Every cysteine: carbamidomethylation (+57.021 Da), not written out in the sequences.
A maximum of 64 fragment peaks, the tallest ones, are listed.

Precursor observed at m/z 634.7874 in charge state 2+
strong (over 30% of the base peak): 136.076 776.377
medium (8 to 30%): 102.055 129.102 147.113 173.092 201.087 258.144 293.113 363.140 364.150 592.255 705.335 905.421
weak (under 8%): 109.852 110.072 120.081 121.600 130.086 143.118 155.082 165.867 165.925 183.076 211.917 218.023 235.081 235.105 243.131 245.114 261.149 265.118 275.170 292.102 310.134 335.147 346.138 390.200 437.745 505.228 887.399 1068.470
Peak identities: 147.113 y1 +K; 275.170 y2 +Q; 390.200 y3 +D; 505.228 y4 +D; 592.255 y5 +S; 705.335 y6 +L; 776.377 y7 +A; 905.421 y8 +E; 1068.470 y9 +Y; 201.087 b2 +EA; 364.150 b3 +Y; 129.102 y1-H2O; 130.086 y1-NH3; 258.144 y2-NH3; 887.399 y8-H2O; 183.076 b2-H2O; 346.138 b3-H2O; 102.055 a1; 173.092 a2; 235.105 int AY; 265.118 int YE-CO; 293.113 int YE; 136.076 imm. Y
Rank 1: EAYEALSDDQK
Estimated confidence: firm
Calculated monoisotopic mass: 1267.5568 Da
Intensity explained: 81%
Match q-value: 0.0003
Source protein: Chaperone protein DnaJ (dnaJ, A0AAP7N5R7)
Position in protein: 51-61
Taxon: Bacillus amyloliquefaciens
Measured neutral mass: 1267.560 Da
Stretches of unproven order: E1-A2

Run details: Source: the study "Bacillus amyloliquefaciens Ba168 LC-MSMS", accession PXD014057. organism=Bacillus amyloliquefaciens. Conditions of this sample: strain: Ba168 (CGMCC 6462); material: culture supernatant proteins; medium: inorganic nitrogen medium (glucose, ammonium sulfate); time: 72 h; extract: ammonium sulfate precipitate, tryptic digest. The protein sample was treated with trypsin for digestion. Instrument of acquisition: Q Exactive.